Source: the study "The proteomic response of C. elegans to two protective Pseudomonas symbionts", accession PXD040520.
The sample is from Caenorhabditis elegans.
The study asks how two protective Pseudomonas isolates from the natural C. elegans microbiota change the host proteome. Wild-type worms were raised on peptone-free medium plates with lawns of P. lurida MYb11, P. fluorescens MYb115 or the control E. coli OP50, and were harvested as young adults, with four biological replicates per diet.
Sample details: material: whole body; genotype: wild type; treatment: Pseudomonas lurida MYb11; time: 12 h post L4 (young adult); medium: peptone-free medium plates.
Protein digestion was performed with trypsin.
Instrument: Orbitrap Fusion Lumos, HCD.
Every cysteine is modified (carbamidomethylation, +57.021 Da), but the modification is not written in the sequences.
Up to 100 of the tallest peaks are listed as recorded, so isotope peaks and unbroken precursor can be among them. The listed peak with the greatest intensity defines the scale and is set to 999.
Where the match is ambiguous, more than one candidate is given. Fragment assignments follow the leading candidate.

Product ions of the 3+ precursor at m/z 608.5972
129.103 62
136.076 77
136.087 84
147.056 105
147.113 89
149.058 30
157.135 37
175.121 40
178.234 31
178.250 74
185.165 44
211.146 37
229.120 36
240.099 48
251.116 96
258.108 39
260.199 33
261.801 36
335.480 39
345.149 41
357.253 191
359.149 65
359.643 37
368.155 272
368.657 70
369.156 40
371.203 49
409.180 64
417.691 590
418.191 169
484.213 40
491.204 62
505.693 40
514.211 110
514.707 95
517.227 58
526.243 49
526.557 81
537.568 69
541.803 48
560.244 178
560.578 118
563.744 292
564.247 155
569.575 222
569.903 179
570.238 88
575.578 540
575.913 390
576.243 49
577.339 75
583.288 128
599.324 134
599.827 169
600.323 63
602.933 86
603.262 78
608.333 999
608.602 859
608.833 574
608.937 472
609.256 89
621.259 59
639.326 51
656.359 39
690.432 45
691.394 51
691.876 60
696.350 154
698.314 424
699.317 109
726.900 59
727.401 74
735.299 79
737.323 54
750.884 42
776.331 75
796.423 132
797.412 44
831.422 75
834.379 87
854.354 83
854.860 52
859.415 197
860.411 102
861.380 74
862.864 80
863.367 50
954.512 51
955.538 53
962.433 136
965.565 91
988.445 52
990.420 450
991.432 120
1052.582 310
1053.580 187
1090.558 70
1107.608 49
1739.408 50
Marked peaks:
* 136.076 = Imm-Y
* 371.203 = b3
* 575.578 = y14³⁺
* 575.913 = y14³⁺ 13C
* 576.243 = y14³⁺ 13C2
* 583.288 = b5
* 602.933 = precursor-NH3³⁺
* 603.262 = precursor-NH3³⁺ 13C
* 608.602 = precursor³⁺
* 608.937 = precursor³⁺ 13C
* 698.314 = b6
* 699.317 = b6 13C
* 737.323 = y6
* 834.379 = y7
* 854.354 = y14-NH3²⁺
* 854.860 = y14-NH3²⁺ 13C
* 861.380 = b7
* 862.864 = y14²⁺
* 863.367 = y14²⁺ 13C
* 962.433 = a8
* 990.420 = b8
* 991.432 = b8 13C
Shortlist:
  VDRPDDYEPPVQQEV and a calcium ion in place of two protons (+37.947 Da), position not fixed by the fragments | 0.90
Protein's organism: Caenorhabditis elegans
Neutral mass: 1822.770 Da